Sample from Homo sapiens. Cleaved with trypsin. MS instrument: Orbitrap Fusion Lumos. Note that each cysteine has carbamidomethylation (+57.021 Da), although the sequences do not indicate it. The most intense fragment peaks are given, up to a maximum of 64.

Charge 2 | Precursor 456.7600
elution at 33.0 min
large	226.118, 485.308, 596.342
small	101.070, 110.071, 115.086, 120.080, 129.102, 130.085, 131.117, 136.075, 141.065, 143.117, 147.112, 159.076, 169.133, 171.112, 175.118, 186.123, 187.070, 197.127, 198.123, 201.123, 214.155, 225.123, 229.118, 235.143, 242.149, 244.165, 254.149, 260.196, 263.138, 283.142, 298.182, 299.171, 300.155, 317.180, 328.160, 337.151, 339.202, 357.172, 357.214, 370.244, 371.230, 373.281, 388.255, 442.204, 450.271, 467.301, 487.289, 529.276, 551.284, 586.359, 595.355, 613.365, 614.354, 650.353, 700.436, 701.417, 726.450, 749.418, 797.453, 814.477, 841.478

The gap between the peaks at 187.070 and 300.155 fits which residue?
The separation is 113.085, consistent with leucine or isoleucine (L/I) at residue mass 113.084.

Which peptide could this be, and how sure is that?
ADLQPQLK
Confidence in the match: 99%

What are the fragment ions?
485.308 [y4]; 596.342 [y5-NH3]; 226.118 [int QP]; 260.196 [y2]; 242.149 [int LQ]; 187.070 [b2]; 339.202 [int LQP]; 147.112 [y1]; 159.076 [a2]; 726.450 [y6]; 129.102 [y1-H2O]; 300.155 [b3]; 201.123 [int DL-CO]; 101.070 [Imm-Q]; 841.478 [y7]; 388.255 [y3]; 130.085 [y1-NH3]; 613.365 [y5]; 371.230 [y3-NH3]; 370.244 [y3-H2O]; 229.118 [int DL]; 198.123 [int QP-CO]; 214.155 [int LQ-CO]

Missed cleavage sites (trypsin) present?
No missed cleavages.